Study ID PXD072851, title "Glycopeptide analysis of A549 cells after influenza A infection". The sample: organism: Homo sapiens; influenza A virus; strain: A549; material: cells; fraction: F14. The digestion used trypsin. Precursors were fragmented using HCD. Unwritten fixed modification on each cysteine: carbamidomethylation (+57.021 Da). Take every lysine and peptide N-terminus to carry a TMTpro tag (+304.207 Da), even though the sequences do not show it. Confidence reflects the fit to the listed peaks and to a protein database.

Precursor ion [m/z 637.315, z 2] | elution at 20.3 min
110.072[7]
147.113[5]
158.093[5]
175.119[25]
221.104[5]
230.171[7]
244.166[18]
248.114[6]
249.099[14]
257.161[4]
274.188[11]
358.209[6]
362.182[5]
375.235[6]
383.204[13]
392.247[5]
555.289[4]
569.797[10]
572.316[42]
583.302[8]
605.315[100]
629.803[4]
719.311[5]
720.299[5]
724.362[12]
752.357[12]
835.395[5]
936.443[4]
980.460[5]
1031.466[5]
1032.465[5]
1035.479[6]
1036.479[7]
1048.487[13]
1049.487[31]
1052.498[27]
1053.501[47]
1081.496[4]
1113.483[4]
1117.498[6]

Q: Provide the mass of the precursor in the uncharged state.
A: Neutral mass: 1272.615 Da; formula: (m/z − 1.00728) × 2.

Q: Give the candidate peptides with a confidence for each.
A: SMDNM[Oxidation]TVR
P(correct): 90%
Also possible: SM[Oxidation]DNMTVR [10%]
Positional isomers that this scan does not fully resolve.

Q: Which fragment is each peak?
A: [(158.093, "y1-NH3"), (175.119, "y1"), (257.161, "y2-NH3"), (274.188, "y2"), (358.209, "y3-NH3"), (375.235, "y3"), (392.247, "b1"), (572.316, "y5-CH4SO"), (605.315, "parent-CH4SO 2+"), (724.362, "a4"), (752.357, "b4"), (835.395, "b5-CH4SO"), (936.443, "b6-CH4SO"), (1081.496, "b7-H2O")]

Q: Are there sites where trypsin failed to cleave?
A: None were missed.

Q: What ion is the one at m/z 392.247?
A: For m/z 392.247, the assignment is b1: the first residue (S), charge 1+.

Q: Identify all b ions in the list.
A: b1 and b4.

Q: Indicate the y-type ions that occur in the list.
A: y1, y2 and y3.